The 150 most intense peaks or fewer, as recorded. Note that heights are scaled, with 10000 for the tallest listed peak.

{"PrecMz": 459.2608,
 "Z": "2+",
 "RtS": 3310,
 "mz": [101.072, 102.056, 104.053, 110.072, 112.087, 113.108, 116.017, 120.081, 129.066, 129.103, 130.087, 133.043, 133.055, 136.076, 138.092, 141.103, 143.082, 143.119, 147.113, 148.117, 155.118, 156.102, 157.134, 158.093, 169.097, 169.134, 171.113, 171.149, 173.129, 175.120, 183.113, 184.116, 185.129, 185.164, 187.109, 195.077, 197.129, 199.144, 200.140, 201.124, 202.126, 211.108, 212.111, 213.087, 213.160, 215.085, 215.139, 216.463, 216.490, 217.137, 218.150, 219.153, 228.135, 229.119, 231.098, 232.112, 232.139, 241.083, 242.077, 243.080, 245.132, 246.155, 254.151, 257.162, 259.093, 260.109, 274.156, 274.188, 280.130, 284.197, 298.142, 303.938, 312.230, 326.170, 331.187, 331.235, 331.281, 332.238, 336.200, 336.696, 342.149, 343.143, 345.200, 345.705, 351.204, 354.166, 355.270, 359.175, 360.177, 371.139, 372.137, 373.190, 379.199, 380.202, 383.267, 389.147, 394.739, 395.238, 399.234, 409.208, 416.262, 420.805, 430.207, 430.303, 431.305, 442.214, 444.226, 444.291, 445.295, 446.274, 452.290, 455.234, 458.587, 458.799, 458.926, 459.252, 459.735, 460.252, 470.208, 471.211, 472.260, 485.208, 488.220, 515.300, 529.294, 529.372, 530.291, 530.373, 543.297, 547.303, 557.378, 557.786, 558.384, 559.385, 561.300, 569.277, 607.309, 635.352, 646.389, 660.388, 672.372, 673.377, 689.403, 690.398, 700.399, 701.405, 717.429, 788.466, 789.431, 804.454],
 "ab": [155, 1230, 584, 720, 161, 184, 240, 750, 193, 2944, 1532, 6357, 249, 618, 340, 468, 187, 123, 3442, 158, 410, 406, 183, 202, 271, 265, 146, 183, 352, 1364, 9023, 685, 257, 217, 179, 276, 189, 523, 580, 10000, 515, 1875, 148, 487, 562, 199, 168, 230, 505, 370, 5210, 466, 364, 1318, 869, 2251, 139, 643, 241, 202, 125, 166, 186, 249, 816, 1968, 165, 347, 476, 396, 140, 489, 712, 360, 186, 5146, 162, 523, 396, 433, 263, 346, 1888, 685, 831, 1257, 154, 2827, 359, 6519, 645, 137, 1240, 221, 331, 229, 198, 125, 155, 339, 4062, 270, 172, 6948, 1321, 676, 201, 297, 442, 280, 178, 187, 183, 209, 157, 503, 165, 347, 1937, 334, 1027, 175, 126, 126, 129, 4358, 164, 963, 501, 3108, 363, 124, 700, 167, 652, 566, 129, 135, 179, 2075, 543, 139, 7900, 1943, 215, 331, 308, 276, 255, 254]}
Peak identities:
* 102.056 = a1+
* 129.103 = y1-H2O+
* 130.087 = y1-NH3+
* 133.043 = Imm-C(cam)
* 147.113 = y1+
* 148.117 = y1+ M+1
* 157.134 = internal-LA-CO
* 171.149 = internal-VV-CO
* 185.129 = internal-LA
* 185.164 = internal-VL-CO
* 199.144 = internal-VV
* 200.140 = y2-H2O+
* 201.124 = a2+
* 202.126 = a2+ M+1
* 211.108 = b2-H2O+
* 212.111 = b2-H2O+ M+1
* 213.160 = internal-VL
* 218.150 = y2+
* 219.153 = y2+ M+1
* 229.119 = b2+
* 232.112 = internal-VC[Carbamidomethyl]-CO
* 260.109 = internal-VC[Carbamidomethyl]
* 284.197 = internal-VLA
* 312.230 = internal-VVL
* 331.235 = y3+
* 332.238 = y3+ M+1
* 359.175 = internal-VC[Carbamidomethyl]V
* 360.177 = internal-VC[Carbamidomethyl]V M+1
* 371.139 = b3-H2O+
* 383.267 = internal-VVLA
* 389.147 = b3+
* 394.739 = y7++
* 395.238 = y7++ M+1
* 430.303 = y4+
* 431.305 = y4+ M+1
* 470.208 = b4-H2O+
* 471.211 = b4-H2O+ M+1
* 472.260 = internal-C[Carbamidomethyl]VVL
* 488.220 = b4+
* 529.372 = y5+
* 530.373 = y5+ M+1
* 569.277 = b5-H2O+
* 672.372 = y6-NH3+
* 673.377 = y6-NH3+ M+1
* 689.403 = y6+
* 788.466 = y7+
Potential peptides:
#1 EVC[Carbamidomethyl]VVLAK: 99%
Elemental formula: C40H72N10O12S | Explained intensity: 60% | Cleavages seen: 7 of 7 | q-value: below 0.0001 | Source protein: Charged multivesicular body protein 3 (Chmp3, Q9CQ10) | Location: 58-65 | Order not shown by the fragments: none

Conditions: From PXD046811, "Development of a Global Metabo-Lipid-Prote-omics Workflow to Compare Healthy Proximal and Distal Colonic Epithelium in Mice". The sample comes from Mus musculus. Sample conditions: genotype: wild type; health: healthy. Proteolysis: trypsin. Instrument: Q Exactive HF-X; fragmentation: HCD.